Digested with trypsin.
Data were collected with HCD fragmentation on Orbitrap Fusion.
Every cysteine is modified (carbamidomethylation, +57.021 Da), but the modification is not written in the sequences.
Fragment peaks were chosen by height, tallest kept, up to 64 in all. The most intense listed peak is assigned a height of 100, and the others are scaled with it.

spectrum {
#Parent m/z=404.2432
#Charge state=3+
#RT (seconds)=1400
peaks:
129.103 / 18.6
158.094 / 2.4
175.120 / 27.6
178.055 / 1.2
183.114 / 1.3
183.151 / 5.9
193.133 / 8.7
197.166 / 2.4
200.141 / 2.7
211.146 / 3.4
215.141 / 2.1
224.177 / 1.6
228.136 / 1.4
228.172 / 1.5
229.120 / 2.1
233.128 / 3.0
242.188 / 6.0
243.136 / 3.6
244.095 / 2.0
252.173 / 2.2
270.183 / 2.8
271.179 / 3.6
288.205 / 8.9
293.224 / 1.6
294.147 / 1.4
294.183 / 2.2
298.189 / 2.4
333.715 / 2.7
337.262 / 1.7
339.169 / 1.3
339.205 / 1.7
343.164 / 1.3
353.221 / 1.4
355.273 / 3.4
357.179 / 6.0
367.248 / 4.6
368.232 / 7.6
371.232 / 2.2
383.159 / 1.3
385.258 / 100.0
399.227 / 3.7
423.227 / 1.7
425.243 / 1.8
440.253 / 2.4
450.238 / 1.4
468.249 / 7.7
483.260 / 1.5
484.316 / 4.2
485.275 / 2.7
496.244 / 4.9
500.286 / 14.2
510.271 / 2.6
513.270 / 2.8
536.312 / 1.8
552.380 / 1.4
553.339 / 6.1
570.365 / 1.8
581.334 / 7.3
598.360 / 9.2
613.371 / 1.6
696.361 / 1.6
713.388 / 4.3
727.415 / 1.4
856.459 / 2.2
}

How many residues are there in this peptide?
A total of 10 residues.

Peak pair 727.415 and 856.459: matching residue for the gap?
Between the peaks lies a gap of 129.044, matching glutamate (E), for which the residue mass is 129.043.

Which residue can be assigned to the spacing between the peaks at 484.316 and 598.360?
The separation is 114.044, consistent with asparagine (N) at residue mass 114.043.

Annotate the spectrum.
175.12 = y1 +R, 288.21 = y2 +L, 385.26 = y3 +P, 193.13 = y3^2, 500.29 = y4 +D, 613.37 = y5 +I, 727.42 = y6 +N, 856.46 = y7 +E, 485.28 = y8^2 +I, 242.19 = b2 +IK, 355.27 = b3 +I, 484.32 = b4 +E, 598.36 = b5 +N, 158.09 = y1-17, 271.18 = y2-17, 367.25 = y3-18, 368.23 = y3-17, 483.26 = y4-17, 224.18 = b2-18, 337.26 = b3-18, 581.33 = b5-17, 570.37 = a5, 183.15 = int. PL-28, 200.14 = int. NI-28, 211.15 = int. PL, 215.14 = int. IE-28, 228.14 = int. NI, 229.12 = int. ID, 243.14 = int. IE, 244.10 = int. EN, 339.17 = int. IEN-18, 343.16 = int. NID, 353.22 = int. KIE-18, 357.18 = int. IEN, 371.23 = int. KIE

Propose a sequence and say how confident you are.
IKIENIDPLR
Certainty: 0.98

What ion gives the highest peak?
That's y3 at m/z 385.258, in other words the last 3 residues (PLR), charge 1+.

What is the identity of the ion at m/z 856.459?
m/z 856.459 corresponds to y7, i.e. the last 7 residues (ENIDPLR), charge 1+.